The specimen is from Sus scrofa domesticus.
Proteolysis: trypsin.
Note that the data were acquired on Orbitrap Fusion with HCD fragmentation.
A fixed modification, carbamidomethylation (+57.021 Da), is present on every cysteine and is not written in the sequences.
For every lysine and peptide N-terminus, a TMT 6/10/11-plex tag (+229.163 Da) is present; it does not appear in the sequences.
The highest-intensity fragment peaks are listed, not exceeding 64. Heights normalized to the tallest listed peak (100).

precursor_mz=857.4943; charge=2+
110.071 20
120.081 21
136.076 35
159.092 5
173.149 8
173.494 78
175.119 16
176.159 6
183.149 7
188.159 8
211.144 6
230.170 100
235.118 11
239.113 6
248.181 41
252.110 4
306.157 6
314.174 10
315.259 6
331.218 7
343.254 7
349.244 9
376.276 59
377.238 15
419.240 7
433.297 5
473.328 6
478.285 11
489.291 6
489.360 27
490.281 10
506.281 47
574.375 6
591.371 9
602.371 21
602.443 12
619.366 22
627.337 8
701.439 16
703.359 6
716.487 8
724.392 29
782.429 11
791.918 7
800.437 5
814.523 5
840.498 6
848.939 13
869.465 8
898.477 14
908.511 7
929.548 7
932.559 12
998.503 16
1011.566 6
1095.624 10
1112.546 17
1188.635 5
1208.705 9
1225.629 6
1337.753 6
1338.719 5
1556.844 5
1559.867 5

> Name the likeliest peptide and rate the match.
  FEIYSENILK (99%)

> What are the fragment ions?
{"376.276": "y_1 +K", "489.360": "y_2 +L", "602.443": "y_3 +I", "716.487": "y_4 +N", "932.559": "y_6 +SE", "1095.624": "y_7 +Y", "1208.705": "y_8 +I", "1337.753": "y_9 +E", "377.238": "b_1 +F", "506.281": "b_2 +E", "619.366": "b_3 +I", "782.429": "b_4 +Y", "869.465": "b_5 +S", "998.503": "b_6 +E", "1112.546": "b_7 +N", "1225.629": "b_8 +I", "1338.719": "b_9 +L", "349.244": "a_1", "478.285": "a_2", "591.371": "a_3", "120.081": "immonium F", "136.076": "immonium Y", "230.170": "whole tag"}

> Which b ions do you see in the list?
b1, b2, b3, b4, b5, b6, b7, b8 and b9.

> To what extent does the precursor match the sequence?
The m/z calculates to 857.4950, so the error is -0.8 ppm.

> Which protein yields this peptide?
Collagen type VI alpha 6 chain (COL6A6, A0A4X1UYQ5), residues 1252 to 1261 (not unique: other genes encoding it, 4).

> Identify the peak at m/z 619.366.
That peak, m/z 619.366, is b_3: the first 3 residues (FEI), charge 1+.